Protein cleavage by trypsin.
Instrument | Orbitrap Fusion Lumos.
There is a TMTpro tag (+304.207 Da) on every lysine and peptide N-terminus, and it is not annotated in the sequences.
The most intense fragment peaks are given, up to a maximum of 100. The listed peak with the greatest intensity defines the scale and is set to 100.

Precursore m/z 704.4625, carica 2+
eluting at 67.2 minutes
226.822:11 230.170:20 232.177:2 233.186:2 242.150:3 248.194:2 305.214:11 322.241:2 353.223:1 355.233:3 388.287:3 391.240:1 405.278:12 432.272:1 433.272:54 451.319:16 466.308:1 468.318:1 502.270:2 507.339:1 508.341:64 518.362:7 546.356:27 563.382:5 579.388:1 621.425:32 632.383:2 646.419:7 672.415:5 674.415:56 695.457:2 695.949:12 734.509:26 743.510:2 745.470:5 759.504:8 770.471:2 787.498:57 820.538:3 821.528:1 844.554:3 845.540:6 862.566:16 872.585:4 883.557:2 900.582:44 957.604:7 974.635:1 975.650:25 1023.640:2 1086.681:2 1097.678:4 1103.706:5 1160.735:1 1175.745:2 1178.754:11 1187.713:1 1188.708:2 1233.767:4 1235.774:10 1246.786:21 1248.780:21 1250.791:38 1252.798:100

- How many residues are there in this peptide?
  7 residues in total.

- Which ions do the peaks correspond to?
  451.319 = y1+ +K, 508.341 = y2+ +G, 621.425 = y3+ +I, 734.509 = y4+ +L, 862.566 = y5+ +Q, 975.650 = y6+ +L, 433.272 = b1+ +Q, 546.356 = b2+ +L, 674.415 = b3+ +Q, 787.498 = b4+ +L, 900.582 = b5+ +I, 957.604 = b6+ +G, 845.540 = y5-NH3+, 770.471 = b4-NH3+, 883.557 = b5-NH3+, 405.278 = a1+, 518.362 = a2+, 646.419 = a3+, 759.504 = a4+, 872.585 = a5+, 695.457 = p-H2O++, 695.949 = p-NH3++, 242.150 = int LQ, 355.233 = int LQL, 468.318 = int LQLI, 305.214 = tag ion

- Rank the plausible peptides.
  QLQLIGK
Assignment confidence: confident, 99%

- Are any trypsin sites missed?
  None were missed.